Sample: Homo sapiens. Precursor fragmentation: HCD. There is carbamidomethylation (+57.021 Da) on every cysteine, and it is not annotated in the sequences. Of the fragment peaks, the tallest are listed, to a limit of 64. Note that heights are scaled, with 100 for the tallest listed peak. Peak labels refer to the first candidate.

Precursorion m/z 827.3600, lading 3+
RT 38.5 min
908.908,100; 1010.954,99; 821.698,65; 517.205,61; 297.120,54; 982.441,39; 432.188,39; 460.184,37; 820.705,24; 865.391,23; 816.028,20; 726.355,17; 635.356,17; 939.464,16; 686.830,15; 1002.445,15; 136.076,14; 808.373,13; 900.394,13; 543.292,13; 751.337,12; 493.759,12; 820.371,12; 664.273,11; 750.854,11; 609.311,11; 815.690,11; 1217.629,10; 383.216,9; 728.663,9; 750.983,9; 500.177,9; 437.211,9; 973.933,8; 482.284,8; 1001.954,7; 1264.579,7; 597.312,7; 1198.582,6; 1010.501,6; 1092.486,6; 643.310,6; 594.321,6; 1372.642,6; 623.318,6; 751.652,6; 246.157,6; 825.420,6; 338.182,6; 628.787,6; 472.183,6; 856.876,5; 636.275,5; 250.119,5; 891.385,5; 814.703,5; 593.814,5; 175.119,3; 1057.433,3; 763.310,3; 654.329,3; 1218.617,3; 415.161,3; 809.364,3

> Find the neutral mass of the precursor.
Taking the proton mass 1.00728 off the m/z and then multiplying by 3 gives 2479.058 Da.

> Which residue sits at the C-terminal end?
That is arginine (R).

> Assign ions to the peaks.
{"175.119": "y1 +R", "246.157": "y2 +A", "383.216": "y3 +H", "482.284": "y4 +V", "597.312": "y5 +D", "726.355": "y6 +E", "825.420": "y7 +V", "939.464": "y8 +N", "1010.501": "y9 +A", "1198.582": "y11 +ST", "643.310": "y12(2+) +S", "1372.642": "y13 +S", "686.830": "y13(2+)", "750.854": "y15(2+) +GA", "808.373": "y16(2+) +D", "865.391": "y17(2+) +N", "908.908": "y18(2+) +S", "982.441": "y19(2+) +F", "1010.954": "y20(2+) +G", "1092.486": "y21(2+) +Y", "728.663": "y21(3+)", "297.120": "b3 +[Gln->pyro-Glu]-QAN", "460.184": "b4 +Y", "517.205": "b5 +G", "664.273": "b6 +F", "856.876": "y17-17(2+)", "900.394": "y18-17(2+)", "973.933": "y19-17(2+)", "1001.954": "y20-18(2+)", "1002.445": "y20-17(2+)", "500.177": "b5-17", "432.188": "a4", "636.275": "a6", "136.076": "imm. Y"}

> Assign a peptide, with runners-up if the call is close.
[Gln->pyro-Glu]-QANYGFSNDGASSSTANVEDVHAR (prob. 0.99)